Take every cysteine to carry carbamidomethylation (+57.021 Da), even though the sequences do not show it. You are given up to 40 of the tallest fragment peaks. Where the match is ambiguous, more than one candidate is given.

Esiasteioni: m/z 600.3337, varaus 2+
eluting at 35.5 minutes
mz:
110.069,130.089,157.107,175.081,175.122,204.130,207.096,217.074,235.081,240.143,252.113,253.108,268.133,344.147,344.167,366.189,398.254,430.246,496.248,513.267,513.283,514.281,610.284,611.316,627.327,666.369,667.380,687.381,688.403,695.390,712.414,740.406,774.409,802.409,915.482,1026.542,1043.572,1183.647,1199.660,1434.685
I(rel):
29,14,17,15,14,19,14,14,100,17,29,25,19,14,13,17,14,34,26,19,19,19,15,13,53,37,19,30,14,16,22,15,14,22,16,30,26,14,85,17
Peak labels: 175.122 [y1], 687.381 [y6], 802.409 [y7], 915.482 [y8], 398.254 [b3], 513.283 [b4], 627.327 [b5], 740.406 [b6], 513.267 [b9^2], 496.248 [b4-NH3], 610.284 [b5-NH3], 712.414 [a6], 1199.660 [precursor]
Candidates:
#1 RQLDNIVGER - 99%
PTMs: none
Precursor mass error: +9.2 ppm
Matched intensity: 37%
Cleavages seen: 6 of 9
Protein: Keratin, type II cytoskeletal 6B (KRT6B, P04259)
Position in protein: 223-232
Protein's organism: Homo sapiens
Order not shown by the fragments: R1-Q2, V7-E9

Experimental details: The sample material stems from Arabidopsis thaliana. Proteins were digested with trypsin.